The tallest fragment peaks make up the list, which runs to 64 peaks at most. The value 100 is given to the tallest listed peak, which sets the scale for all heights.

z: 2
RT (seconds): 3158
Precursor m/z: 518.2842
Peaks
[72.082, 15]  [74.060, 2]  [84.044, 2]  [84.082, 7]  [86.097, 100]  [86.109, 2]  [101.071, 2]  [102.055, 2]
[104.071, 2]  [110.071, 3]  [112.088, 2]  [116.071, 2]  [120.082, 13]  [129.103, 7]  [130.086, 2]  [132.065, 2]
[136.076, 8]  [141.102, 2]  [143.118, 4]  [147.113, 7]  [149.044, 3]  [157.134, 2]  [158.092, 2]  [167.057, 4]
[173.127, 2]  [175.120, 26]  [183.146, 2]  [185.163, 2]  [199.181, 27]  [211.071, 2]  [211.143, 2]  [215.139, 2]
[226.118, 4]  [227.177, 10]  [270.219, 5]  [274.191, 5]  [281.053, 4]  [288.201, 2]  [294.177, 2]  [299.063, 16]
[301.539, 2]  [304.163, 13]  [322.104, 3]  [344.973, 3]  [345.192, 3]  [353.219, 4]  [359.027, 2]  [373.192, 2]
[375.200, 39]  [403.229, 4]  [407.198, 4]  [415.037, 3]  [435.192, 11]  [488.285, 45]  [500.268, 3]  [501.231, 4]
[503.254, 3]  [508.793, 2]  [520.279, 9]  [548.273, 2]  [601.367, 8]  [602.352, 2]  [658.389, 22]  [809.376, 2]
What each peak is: 175.120 (y1 +R); 304.163 (y2 +E); 375.200 (y3 +A); 488.285 (y4 +L); 601.367 (y5 +L); 658.389 (y6 +G); 809.376 (y7 +C[Trioxidation]); 227.177 (b2 +LL); 435.192 (b4 +C[Trioxidation]G); 548.273 (b5 +L); 158.092 (y1-17); 199.181 (a2); 407.198 (a4); 520.279 (a5); 84.044 (immonium E-18); 86.097 (immonium L/I); 102.055 (immonium E); 112.088 (immonium R-17)
Proposed peptide: LLC[Trioxidation]GLLAER (highly likely)
Elemental formula: C43H78N12O15S | Calculated mass: 1034.5430 Da | Error: +10.4 ppm | Intensity explained: 65% | Cleavages seen: 7 of 8 | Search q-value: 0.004 | Species: Homo sapiens

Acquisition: Origin (species): Homo sapiens. Recorded for this sample: material: kidney biopsy, formalin-fixed paraffin-embedded; clinical group: focal segmental glomerulosclerosis (children). The digest was prepared with trypsin. Fragmentation by HCD; spectra measured on Q Exactive HF.